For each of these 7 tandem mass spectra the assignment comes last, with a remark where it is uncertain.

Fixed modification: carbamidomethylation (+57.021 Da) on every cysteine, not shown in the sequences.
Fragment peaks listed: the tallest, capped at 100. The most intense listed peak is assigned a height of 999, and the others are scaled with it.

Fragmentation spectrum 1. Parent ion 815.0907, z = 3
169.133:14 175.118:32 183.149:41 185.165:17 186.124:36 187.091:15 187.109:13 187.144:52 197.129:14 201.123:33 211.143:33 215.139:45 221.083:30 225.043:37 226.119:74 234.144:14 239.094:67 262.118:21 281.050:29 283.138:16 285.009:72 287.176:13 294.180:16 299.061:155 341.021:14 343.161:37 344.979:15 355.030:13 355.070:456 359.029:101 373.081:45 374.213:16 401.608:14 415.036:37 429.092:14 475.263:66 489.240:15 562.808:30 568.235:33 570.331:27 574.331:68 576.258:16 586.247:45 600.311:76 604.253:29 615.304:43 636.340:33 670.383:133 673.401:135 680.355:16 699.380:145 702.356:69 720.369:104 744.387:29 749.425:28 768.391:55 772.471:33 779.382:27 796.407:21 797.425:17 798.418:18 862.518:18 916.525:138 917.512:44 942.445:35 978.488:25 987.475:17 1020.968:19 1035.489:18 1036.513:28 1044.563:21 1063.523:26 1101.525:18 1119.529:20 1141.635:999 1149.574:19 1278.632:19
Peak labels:
175.118 → y1 +R
374.213 → y4 +AAG
475.263 → y5 +T
574.331 → y6 +V
673.401 → y7 +V
772.471 → y8 +V
916.525 → y10 +GS
1044.563 → y11 +Q
1141.635 → y12 +P
604.253 → b7
942.445 → b11
562.808 → y12-NH3++
586.247 → b7-H2O
283.138 → int(PQG)
600.311 → int(PIGAFN)
Top candidate: SSGSN[Deamidated]GIPIGAFNVPQGSVVVTAAGR - very likely
Mass error: -0.0 ppm

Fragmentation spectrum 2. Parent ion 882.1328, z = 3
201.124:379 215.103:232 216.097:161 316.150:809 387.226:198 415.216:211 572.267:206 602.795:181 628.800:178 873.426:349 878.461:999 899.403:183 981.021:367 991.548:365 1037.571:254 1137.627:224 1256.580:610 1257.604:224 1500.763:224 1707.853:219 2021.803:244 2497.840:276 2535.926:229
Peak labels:
878.461 → y8
991.548 → y9 +L
981.021 → y18++
1037.571 → y19++ +L
1137.627 → y21++ +TV
Top candidate: ANGQTVLAEGEKIN[Deamidated]QVLPLEGFSTK - toss-up; alternatively ANGQTVLAEGEKINQ[Deamidated]VLPLEGFSTK - long shot
The site of the modification is ambiguous.

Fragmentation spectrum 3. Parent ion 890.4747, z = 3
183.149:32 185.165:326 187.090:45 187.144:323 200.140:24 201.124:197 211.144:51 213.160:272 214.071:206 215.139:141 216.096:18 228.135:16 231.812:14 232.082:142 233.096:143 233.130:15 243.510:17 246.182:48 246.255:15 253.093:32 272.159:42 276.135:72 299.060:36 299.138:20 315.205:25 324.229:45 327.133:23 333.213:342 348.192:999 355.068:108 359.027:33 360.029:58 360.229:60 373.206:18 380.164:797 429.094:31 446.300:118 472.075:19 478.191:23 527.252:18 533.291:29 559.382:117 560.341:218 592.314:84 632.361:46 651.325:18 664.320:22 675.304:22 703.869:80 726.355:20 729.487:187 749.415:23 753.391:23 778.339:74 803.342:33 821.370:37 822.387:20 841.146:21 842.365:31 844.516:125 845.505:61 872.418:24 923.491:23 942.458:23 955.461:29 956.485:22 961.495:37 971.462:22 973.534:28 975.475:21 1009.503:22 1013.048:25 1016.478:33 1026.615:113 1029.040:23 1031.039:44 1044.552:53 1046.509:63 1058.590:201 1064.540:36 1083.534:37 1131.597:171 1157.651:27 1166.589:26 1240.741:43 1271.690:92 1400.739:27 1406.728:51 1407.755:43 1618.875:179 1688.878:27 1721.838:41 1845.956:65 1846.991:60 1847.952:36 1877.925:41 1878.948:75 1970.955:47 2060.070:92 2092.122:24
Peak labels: none made
Top candidate: unassigned

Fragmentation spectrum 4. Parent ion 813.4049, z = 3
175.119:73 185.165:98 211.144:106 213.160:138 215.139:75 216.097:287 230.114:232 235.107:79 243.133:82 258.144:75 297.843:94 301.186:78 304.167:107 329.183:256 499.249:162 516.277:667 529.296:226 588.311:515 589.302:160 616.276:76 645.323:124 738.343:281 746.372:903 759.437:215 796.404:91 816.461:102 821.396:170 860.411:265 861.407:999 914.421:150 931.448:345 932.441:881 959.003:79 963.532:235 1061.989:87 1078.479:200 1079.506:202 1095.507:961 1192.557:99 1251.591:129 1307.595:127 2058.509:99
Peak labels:
516.277 → y5
645.323 → y6 +E
861.407 → y8 +SQ[Deamidated]
932.441 → y9 +A
1079.506 → y10 +F
1307.595 → y12 +NN
738.343 → y14++ +PA
759.437 → b7
816.461 → b8 +G
963.532 → b9 +F
499.249 → y5-NH3
914.421 → y9-H2O
216.097 → b4-NH3++
185.165 → int(VI-CO)
213.160 → int(VI)
304.167 → int(GFV)
Top candidate: DKGFVIVGFPANNFASQ[Deamidated]EPGTNK - toss-up; alternatively DKGFVIVGFPAN[Deamidated]NFASQEPGTNK - toss-up
The site of the modification is ambiguous.

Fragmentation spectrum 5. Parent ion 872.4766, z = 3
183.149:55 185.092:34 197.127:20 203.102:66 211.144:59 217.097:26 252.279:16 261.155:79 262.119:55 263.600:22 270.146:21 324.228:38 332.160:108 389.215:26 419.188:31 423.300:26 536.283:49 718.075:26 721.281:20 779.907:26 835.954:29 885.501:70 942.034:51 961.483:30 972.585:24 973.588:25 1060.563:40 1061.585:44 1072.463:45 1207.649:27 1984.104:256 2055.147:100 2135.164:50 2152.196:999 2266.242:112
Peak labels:
261.155 → y3 +GGK
389.215 → y4 +Q
536.283 → y5 +F
972.585 → y9
835.954 → y14++
885.501 → y15++ +V
942.034 → y16++ +L
1984.104 → y17 +T
2055.147 → y18 +A
2152.196 → y19 +P
2266.242 → y20 +N
203.102 → b2 +TT
2135.164 → y19-NH3
185.092 → b2-H2O
332.160 → b3-H2O
183.149 → int(PI-CO)
211.144 → int(PI)
262.119 → int(FN)
270.146 → int(PAT)
324.228 → int(PIL)
973.588 → y9 iso1
Top candidate: TTFNPATLVQNWNRPILIFQGGK - near certain
Mass error: +2.3 ppm
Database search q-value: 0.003

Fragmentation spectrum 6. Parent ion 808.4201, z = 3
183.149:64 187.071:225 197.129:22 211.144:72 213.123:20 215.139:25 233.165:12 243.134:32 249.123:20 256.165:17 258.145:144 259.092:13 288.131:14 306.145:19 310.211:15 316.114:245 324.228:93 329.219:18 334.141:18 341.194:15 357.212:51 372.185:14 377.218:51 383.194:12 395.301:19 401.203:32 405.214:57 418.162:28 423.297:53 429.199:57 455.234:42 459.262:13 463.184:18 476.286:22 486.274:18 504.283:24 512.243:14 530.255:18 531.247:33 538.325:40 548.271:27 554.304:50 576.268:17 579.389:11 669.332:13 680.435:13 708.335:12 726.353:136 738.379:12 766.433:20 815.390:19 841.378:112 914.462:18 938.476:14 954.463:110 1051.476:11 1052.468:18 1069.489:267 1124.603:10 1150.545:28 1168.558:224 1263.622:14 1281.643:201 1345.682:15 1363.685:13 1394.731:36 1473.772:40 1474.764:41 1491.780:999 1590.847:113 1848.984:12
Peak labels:
341.194 → y3 +GHK
455.234 → y4 +N
554.304 → y5 +V
669.332 → y6 +D
726.353 → y7 +G
841.378 → y8 +D
954.463 → y9 +L
1069.489 → y10 +D
1168.558 → y11 +V
1281.643 → y12 +L
1394.731 → y13 +I
1491.780 → y14 +P
1590.847 → y15 +V
187.071 → b2 +GE
316.114 → b3 +E
429.199 → b4 +L
576.268 → b5 +F
1051.476 → y10-H2O
1052.468 → y10-NH3
1150.545 → y11-H2O
1263.622 → y12-H2O
1473.772 → y14-H2O
1474.764 → y14-NH3
815.390 → b8-H2O
914.462 → b9-H2O
1124.603 → b11-H2O
401.203 → a4
548.271 → a5
183.149 → int(PI-CO)
197.129 → int(VP)
211.144 → int(PI)
215.139 → int(EL-CO)
243.134 → int(EL)
249.123 → int(FT)
256.165 → int(GVV)
258.145 → int(TGV)
259.092 → int(EE)
306.145 → int(FTG)
310.211 → int(VPI)
324.228 → int(PIL)
357.212 → int(TGVV)
405.214 → int(FTGV)
423.297 → int(VPIL)
538.325 → int(PILVD)
Top candidate: GEELFTGVVPILVDLDGDVNGHK - likely

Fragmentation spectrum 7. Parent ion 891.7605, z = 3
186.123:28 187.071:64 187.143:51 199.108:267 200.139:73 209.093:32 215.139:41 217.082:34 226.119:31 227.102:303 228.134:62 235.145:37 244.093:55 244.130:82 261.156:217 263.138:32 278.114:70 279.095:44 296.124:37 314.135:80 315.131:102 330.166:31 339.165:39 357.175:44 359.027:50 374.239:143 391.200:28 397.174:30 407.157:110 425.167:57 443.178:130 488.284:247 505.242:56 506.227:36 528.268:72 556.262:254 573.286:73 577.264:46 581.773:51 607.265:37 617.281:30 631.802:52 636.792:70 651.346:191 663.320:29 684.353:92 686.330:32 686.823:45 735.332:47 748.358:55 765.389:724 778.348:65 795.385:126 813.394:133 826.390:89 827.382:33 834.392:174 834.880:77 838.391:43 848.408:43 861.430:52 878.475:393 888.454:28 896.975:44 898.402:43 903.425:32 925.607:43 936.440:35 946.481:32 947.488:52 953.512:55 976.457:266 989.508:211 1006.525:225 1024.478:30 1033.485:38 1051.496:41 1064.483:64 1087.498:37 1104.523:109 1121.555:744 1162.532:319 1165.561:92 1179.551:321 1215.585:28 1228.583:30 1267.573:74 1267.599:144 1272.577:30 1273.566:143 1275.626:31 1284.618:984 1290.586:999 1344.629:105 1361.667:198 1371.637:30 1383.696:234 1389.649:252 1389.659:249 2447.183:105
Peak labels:
261.156 → y2 +NK
374.239 → y3 +L
488.284 → y4 +N
651.346 → y5 +Y
765.389 → y6 +N
878.475 → y7 +L
1006.525 → y8 +Q
1121.555 → y9 +D
1284.618 → y10 +Y
1383.696 → y11 +V
2447.183 → y20
227.102 → b2 +PE
314.135 → b3 +S
443.178 → b4 +E
556.262 → b5 +L
684.353 → b6 +K
813.394 → b7 +E
976.457 → b8 +Y
1033.485 → b9 +G
1162.532 → b10 +E
581.773 → b10++
1290.586 → b11 +Q
1389.649 → b12 +V
898.402 → b15++ +YDQ
244.130 → y2-NH3
748.358 → y6-NH3
989.508 → y8-NH3
1104.523 → y9-NH3
1267.599 → y10-NH3
1215.585 → y20-NH3++
209.093 → b2-H2O
296.124 → b3-H2O
425.167 → b4-H2O
795.385 → b7-H2O
1272.577 → b11-H2O
1273.566 → b11-NH3
636.792 → b11-H2O++
1371.637 → b12-H2O
686.330 → b12-H2O++
686.823 → b12-NH3++
199.108 → a2
528.268 → a5
1361.667 → a12
187.071 → int(GE)
200.139 → int(QV-CO)
217.082 → int(ES)
228.134 → int(QV)
235.145 → int(VY-CO)
244.093 → int(DQ)
263.138 → int(VY)
278.114 → int(NY)
279.095 → int(YD)
315.131 → int(GEQ)
330.166 → int(SEL)
339.165 → int(EQV-H2O)
357.175 → int(EQV)
391.200 → int(QVY)
407.157 → int(YDQ)
505.242 → int(LNYN)
506.227 → int(QVYD)
Top candidate: PESELKEYGEQVYDQLNYNLNK - near certain
Mass error: -0.3 ppm
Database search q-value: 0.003
Species: Flavobacterium johnsoniae

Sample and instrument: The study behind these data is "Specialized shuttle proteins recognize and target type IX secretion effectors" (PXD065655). The sample was taken from Flavobacterium johnsoniae. Protease for the digest: trypsin. Spectra from Q Exactive Plus. Charge deconvolution was applied to those fragments whose charge was readable.